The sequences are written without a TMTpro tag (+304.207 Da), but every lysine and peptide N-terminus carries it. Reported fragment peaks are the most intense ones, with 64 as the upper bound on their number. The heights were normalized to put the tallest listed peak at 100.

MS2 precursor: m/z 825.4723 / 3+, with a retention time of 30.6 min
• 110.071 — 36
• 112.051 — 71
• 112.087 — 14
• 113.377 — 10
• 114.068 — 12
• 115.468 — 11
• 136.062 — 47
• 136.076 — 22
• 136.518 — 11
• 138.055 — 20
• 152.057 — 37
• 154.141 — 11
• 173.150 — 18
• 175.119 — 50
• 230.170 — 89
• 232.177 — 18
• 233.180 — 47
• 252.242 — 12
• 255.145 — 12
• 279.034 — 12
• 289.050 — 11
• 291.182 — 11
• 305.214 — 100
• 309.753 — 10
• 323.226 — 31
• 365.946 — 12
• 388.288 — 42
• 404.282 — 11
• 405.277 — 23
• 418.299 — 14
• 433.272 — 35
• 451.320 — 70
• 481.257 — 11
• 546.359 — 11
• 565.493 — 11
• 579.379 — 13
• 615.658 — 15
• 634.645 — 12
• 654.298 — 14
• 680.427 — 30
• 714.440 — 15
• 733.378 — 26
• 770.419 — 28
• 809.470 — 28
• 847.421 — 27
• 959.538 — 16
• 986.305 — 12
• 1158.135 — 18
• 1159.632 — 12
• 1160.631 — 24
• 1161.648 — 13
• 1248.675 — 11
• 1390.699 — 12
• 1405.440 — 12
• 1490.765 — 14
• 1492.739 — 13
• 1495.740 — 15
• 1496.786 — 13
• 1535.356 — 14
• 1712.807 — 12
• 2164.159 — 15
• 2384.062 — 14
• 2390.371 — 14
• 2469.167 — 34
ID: QGQDNLSSVKETQK
Posterior probability: 0.99
Molecular formula: C87[13C]21H183N23[15N]6O35 | Calculated mass: 2473.3958 Da | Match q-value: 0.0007 | Residues the ladder does not order: G2-D4, L6-S7, S8-K10
Fragment assignments:
• 110.071 — 36 none
• 112.051 — 71 none
• 112.087 — 14 none
• 113.377 — 10 none
• 114.068 — 12 none
• 115.468 — 11 none
• 136.062 — 47 none
• 136.076 — 22 none
• 136.518 — 11 none
• 138.055 — 20 none
• 152.057 — 37 none
• 154.141 — 11 none
• 173.150 — 18 none
• 175.119 — 50 none
• 230.170 — 89 none
• 232.177 — 18 none
• 233.180 — 47 none
• 252.242 — 12 none
• 255.145 — 12 none
• 279.034 — 12 none
• 289.050 — 11 none
• 291.182 — 11 none
• 305.214 — 100 intact tag
• 309.753 — 10 none
• 323.226 — 31 none
• 365.946 — 12 none
• 388.288 — 42 none
• 404.282 — 11 none
• 405.277 — 23 a1
• 418.299 — 14 none
• 433.272 — 35 b1
• 451.320 — 70 y1
• 481.257 — 11 none
• 546.359 — 11 none
• 565.493 — 11 none
• 579.379 — 13 y2
• 615.658 — 15 none
• 634.645 — 12 none
• 654.298 — 14 none
• 680.427 — 30 y3
• 714.440 — 15 y7(2+)
• 733.378 — 26 b4
• 770.419 — 28 none
• 809.470 — 28 y4
• 847.421 — 27 b5
• 959.538 — 16 none
• 986.305 — 12 none
• 1158.135 — 18 none
• 1159.632 — 12 none
• 1160.631 — 24 none
• 1161.648 — 13 none
• 1248.675 — 11 none
• 1390.699 — 12 none
• 1405.440 — 12 none
• 1490.765 — 14 none
• 1492.739 — 13 none
• 1495.740 — 15 none
• 1496.786 — 13 none
• 1535.356 — 14 none
• 1712.807 — 12 none
• 2164.159 — 15 none
• 2384.062 — 14 none
• 2390.371 — 14 none
• 2469.167 — 34 none

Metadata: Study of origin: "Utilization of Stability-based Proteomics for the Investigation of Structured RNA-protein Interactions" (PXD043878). organism=Homo sapiens. Experimental condition: strain: LNCaP; material: nuclear lysate. enzyme=trypsin. The instrument in this experiment was Orbitrap Exploris 480; ions were fragmented by HCD.